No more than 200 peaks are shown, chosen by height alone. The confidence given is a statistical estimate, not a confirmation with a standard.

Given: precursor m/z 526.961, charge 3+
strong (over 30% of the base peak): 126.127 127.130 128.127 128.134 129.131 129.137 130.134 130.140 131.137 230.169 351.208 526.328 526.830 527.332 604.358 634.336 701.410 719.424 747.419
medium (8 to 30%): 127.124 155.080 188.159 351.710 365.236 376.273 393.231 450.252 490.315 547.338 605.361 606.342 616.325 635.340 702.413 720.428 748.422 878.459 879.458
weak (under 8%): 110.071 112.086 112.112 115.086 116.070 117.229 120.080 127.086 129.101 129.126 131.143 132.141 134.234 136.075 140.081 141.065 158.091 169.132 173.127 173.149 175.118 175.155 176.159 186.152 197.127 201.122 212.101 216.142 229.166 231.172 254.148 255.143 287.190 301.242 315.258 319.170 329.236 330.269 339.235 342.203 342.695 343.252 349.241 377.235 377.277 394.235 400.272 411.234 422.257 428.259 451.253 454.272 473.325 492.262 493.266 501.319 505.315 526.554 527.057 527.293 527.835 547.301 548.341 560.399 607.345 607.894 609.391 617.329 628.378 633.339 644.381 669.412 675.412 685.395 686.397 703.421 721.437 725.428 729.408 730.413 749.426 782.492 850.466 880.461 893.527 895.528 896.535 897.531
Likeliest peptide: (tmt)-YGPSLMPGGNK(tmt) (99%)
Modified residues: a TMT 6/10/11-plex tag on the N-terminus and a TMT 6/10/11-plex tag on K11
Elemental formula: C65[13C]8H117N15[15N]2O19S
Theoretical neutral mass: 1577.8641 Da
Matched intensity: 78%
Cleavages seen: 10 of 10
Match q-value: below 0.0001
What each peak is: reporter at 126.13, int GP-CO at 127.09, reporter at 127.12, reporter at 127.13, reporter at 128.13, reporter at 128.13, reporter at 129.13, reporter at 129.13, reporter at 129.14, reporter at 130.13, reporter at 130.14, reporter at 131.14, reporter at 131.14, reporter isotope at 132.14, Y immonium at 136.08, int GP at 155.08, int SL-CO at 173.13, int SL at 201.12, int PGG at 212.10, intact tag at 230.17, intact tag isotope at 231.17, y5-NH3^2 at 342.70, y5^2 at 351.21, y5^2 isotope at 351.71, a1 at 365.24, y1 at 376.27, y1 isotope at 377.28, b1 at 393.23, b1 isotope at 394.24, a2 at 422.26, b2 at 450.25, b2 isotope at 451.25, y2 at 490.32, b3 at 547.30, y3 at 547.34, y3 isotope at 548.34, y4 at 604.36, y4 isotope at 605.36, a4 at 606.34, a4 isotope at 607.35, b4-H2O at 616.33, b4-H2O isotope at 617.33, b4 at 634.34, b4 isotope at 635.34, y5 at 701.41, y5 isotope at 702.41, y5 2nd isotope at 703.42, a5 at 719.42, a5 isotope at 720.43, a5 2nd isotope at 721.44, b5-H2O at 729.41, b5-H2O isotope at 730.41, b5 at 747.42, b5 isotope at 748.42, b5 2nd isotope at 749.43, a6 at 850.47, b6 at 878.46, b6 isotope at 879.46, b6 2nd isotope at 880.46

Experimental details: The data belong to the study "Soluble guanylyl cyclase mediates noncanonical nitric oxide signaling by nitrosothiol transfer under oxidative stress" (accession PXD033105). Species listed for the study: Mus musculus and Rattus norvegicus. Enzyme used for proteolysis: trypsin. Analysis was carried out on Q Exactive HF.